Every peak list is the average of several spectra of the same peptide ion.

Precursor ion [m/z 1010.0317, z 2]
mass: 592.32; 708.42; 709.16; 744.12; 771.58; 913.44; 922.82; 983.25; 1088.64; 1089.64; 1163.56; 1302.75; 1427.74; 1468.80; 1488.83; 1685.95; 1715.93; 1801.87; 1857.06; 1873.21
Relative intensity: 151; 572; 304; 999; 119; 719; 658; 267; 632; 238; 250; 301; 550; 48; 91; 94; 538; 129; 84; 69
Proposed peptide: (itraq8)-TWGGRPENVNAAQTTL 90%
Theoretical neutral mass: 2018.0488 Da
Bond coverage: 5 of 15
Protein match: Fructose-bisphosphate aldolase 2, chloroplastic (FBA2, Q944G9)
Species: Arabidopsis thaliana
Marked peaks:
1427.74: y14
592.32: b2
1088.64: b7
708.42: b10^2
744.12: b11^2
1685.95: b13
1468.80: b11-H2O
1089.64: b7 isotope

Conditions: Source species: Arabidopsis thaliana. The peptide ions were fragmented by CID. Fragment m/z values are accurate only to about 0.5.